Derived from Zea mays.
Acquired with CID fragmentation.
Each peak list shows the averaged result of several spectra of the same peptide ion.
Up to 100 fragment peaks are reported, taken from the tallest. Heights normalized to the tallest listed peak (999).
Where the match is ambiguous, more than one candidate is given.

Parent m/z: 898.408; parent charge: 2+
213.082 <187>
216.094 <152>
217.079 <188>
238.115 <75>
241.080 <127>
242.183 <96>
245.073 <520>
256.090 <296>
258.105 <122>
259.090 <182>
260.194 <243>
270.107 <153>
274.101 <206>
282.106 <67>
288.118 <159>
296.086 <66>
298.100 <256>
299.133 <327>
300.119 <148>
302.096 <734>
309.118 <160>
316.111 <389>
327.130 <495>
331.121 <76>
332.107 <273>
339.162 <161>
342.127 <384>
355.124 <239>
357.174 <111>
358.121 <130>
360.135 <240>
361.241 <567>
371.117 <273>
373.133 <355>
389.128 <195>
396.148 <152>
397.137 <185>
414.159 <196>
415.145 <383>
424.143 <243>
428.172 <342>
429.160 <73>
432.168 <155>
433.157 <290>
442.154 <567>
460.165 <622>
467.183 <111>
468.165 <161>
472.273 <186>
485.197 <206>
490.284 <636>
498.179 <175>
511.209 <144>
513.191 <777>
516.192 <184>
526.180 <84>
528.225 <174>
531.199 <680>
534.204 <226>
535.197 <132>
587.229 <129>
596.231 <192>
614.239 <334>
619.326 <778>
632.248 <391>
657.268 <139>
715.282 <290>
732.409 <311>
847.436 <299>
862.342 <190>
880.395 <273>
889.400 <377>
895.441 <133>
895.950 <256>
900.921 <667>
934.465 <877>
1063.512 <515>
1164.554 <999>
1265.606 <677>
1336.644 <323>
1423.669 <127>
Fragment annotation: int(GSA) 216.094; int(ES) 217.079; int(EE-H2O) 241.080; y2-H2O 242.183; int(DE) 245.073; int(EGS-H2O) 256.090; int(EE) 259.090; y2 260.194; int(EGS) 274.101; a3 288.118; b3-H2O 298.100; int(DEG) 302.096; b3 316.111; int(ESD) 332.107; int(EET-H2O) 342.127; b4-H2O 355.124; int(EET) 360.135; y3 361.241; b4 373.133; int(DEGS) 389.128; a5 432.168; int(TESD) 433.157; b5-H2O 442.154; b5 460.165; y4-H2O 472.273; y4 490.284; b6-H2O 513.191; b6 531.199; b7-H2O 614.239; y5 619.326; b7 632.248; b8-H2O 715.282; y6 732.409; y7 847.436; b9 862.342; p-H2O 2+ 889.400; y8 934.465; y9 1063.512; y10 1164.554; y11 1265.606; y12 1336.644; y13 1423.669
Suggested sequence: ADEGSATTESDIEETLK (prob. 0.99)
Formula: C72H118N18O35 | Taxon: Zea mays | Order not shown by the fragments: A1-E3, L16-K17